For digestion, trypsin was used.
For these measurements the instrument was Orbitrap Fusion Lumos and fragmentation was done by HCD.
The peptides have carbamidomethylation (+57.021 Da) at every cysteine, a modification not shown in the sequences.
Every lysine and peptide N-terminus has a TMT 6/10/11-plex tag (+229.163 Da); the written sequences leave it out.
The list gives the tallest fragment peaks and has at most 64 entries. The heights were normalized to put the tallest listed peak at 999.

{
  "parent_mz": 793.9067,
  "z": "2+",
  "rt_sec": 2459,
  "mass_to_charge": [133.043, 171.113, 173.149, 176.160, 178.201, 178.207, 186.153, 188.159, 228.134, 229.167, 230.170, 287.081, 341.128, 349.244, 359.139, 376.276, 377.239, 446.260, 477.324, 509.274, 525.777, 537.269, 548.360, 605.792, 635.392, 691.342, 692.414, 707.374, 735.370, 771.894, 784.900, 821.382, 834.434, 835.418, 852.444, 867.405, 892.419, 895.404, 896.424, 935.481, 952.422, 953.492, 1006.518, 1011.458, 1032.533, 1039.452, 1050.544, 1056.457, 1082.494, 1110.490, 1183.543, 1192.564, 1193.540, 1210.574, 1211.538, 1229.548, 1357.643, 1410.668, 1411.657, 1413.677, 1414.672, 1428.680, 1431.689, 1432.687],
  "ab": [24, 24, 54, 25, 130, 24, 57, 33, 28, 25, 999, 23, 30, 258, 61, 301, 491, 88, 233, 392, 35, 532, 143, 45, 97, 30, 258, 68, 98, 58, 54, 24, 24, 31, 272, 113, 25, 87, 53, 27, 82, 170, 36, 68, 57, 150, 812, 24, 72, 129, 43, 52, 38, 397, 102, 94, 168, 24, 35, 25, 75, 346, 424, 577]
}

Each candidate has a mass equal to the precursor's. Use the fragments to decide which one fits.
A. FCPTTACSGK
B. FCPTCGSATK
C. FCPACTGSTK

(B)

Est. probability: 0.99
Peak identities: tag ion = 230.170, y8 = 1050.544, b2 = 537.269, b1 = 377.239, y9 = 1210.574, a2 = 509.274, y1 = 376.276, y6 = 852.444, y5 = 692.414, a1 = 349.244, y2 = 477.324, y7 = 953.492, b7 = 1039.452, y3 = 548.360, b8 = 1110.490, a5 = 867.405, b9 = 1211.538, b4 = 735.370, y4 = 635.392, b5 = 895.404, b6 = 952.422, a8 = 1082.494, a4 = 707.374, a7 = 1011.458, internal CPT = 359.139, y8-H2O = 1032.533, precursor-H2O++ = 784.900, y9-H2O = 1192.564, y9++ = 605.792, a9 = 1183.543, y8++ = 525.777, y6-NH3 = 835.418, internal CPT-H2O = 341.128, y7-H2O = 935.481, imm(C(cam)) = 133.043, y6-H2O = 834.434